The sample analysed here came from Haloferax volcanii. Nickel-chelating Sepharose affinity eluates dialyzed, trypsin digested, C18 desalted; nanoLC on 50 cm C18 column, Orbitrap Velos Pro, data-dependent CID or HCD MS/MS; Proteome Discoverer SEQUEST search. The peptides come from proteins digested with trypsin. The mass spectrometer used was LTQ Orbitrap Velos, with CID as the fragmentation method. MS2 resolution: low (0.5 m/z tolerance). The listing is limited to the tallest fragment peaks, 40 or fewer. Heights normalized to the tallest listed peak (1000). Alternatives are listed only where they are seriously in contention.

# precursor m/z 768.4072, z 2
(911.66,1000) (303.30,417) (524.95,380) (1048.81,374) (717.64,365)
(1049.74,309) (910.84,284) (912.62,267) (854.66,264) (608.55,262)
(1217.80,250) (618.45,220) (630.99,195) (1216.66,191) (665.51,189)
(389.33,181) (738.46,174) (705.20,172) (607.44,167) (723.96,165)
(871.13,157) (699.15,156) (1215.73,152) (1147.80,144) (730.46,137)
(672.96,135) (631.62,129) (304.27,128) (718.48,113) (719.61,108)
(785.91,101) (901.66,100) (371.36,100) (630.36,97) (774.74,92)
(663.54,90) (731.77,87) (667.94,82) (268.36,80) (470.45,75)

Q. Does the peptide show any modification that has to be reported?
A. No.

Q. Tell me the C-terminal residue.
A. R = arginine.

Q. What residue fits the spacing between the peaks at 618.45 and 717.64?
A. Observed 99.19, residue mass 99.07, matched to valine (V).

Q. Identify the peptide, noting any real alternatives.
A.
- QFIVHGHVTVDGAR (0.99)

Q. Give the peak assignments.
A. 303.30 -> y3 +GAR | 618.45 -> y6 +TVD | 717.64 -> y7 +V | 854.66 -> y8 +H | 911.66 -> y9 +G | 1048.81 -> y10 +H | 524.95 -> y10++ | 1147.80 -> y11 +V | 630.99 -> y12++ +I | 389.33 -> b3 +QFI | 371.36 -> b3-H2O | 470.45 -> b4-H2O | 607.44 -> b5-H2O | 608.55 -> b5-NH3 | 665.51 -> b6-NH3 | 901.66 -> b8-NH3 | 1215.73 -> b11-H2O | 718.48 -> y7 13C | 912.62 -> y9 13C | 1049.74 -> y10 13C

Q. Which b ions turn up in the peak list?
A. b3.

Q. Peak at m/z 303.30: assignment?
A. You are looking at y3 at m/z 303.30, which corresponds to the last 3 residues (GAR), charge 1+.

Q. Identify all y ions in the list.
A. y3, y6, y7, y8, y9, y10, y11 and y12.

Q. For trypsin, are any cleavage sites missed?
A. None.